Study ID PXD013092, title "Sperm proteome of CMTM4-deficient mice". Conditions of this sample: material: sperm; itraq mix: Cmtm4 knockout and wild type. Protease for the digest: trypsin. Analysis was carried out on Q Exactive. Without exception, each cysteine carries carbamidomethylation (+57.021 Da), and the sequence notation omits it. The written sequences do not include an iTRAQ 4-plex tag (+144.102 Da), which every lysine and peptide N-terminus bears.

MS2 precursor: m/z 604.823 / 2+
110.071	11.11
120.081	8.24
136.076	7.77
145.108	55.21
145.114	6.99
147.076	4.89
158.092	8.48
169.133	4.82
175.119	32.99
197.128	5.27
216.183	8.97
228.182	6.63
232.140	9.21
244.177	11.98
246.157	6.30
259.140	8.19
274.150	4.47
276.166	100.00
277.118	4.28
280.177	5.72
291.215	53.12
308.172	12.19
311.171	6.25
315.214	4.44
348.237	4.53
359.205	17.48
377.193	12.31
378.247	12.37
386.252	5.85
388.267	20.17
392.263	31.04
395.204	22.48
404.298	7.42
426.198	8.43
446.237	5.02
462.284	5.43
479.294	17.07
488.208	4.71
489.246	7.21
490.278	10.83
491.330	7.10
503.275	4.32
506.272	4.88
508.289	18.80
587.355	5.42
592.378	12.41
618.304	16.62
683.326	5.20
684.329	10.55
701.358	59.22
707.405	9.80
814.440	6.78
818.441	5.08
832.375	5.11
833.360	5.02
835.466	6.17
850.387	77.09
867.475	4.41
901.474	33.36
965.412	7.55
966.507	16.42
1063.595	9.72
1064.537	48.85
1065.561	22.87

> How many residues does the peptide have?
9 residues long.

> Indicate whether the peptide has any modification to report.
Negative.

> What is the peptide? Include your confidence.
#1 YSIPVNDTR - 0.99

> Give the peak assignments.
175.119 (y_1+), 276.166 (y_2+), 701.358 (y_6+), 814.440 (y_7+), 901.474 (y_8+), 308.172 (b_1+), 395.204 (b_2+), 508.289 (b_3+), 818.441 (b_6+), 158.092 (y_1-NH3+), 259.140 (y_2-NH3+), 488.208 (y_4-NH3+), 684.329 (y_6-NH3+), 377.193 (b_2-H2O+), 490.278 (b_3-H2O+), 280.177 (a_1+), 311.171 (int(PVN)), 426.198 (int(PVND)), 136.076 (Imm-Y), 145.108 (whole tag)

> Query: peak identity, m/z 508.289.
Peak at m/z 508.289, assigned b_3+: the first 3 residues (YSI), charge 1+.